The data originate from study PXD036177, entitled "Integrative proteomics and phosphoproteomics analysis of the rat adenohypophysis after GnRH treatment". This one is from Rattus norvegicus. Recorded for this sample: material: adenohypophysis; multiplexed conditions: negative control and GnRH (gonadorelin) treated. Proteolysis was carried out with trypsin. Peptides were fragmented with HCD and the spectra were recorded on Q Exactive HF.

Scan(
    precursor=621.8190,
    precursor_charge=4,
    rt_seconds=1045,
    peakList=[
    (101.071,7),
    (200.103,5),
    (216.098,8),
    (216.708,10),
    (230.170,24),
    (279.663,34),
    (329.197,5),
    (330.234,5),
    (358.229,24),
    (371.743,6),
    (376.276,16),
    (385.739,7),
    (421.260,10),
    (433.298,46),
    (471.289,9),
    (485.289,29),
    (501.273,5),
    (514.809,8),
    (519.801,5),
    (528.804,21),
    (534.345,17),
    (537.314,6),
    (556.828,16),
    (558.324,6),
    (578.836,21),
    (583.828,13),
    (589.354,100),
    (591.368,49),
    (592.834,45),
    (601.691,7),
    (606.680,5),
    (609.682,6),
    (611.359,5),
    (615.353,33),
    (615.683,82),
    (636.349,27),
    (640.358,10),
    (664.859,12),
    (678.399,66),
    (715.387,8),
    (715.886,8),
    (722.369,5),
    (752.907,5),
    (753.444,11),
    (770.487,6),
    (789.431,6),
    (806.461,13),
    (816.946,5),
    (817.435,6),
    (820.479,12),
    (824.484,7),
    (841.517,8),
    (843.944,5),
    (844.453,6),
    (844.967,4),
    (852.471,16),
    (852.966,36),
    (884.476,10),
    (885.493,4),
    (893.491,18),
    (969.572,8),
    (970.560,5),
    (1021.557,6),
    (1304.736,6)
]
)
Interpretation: (tmt)-THTGEK(tmt)PYEC(cam)TEC(cam)GK(tmt) (prob. 0.90)
Modifications: a TMT 6/10/11-plex tag on the N-terminus, a TMT 6/10/11-plex tag on K6, carbamidomethylation on C10, carbamidomethylation on C13 and a TMT 6/10/11-plex tag on K15; Elemental formula: C97[13C]12H173N24[15N]3O34S2; Theoretical neutral mass: 2483.2393 Da; Error: +3.0 ppm; Share of listed intensity explained: 11%; Bond coverage: 5 of 14; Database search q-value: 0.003; Precursor neutral mass: 2483.247 Da; Residues the ladder does not order: T1-K6, P7-E9, C10-T11, E12-C13
Peak assignments: 230.170 = intact tag; 376.276 = y1; 433.298 = y2; 501.273 = b9(3+); 556.828 = b6(2+); 722.369 = y4
Probably mixed in: (tmt)-GRDVIAQSQSGTGK(tmt), charge 3, m/z 621.36; its peaks: 534.345 = y3; 558.324 = b3; 591.368 = y4; 678.399 = y5; 806.461 = y6; 893.491 = y7; 969.572 = b7; 1304.736 = y11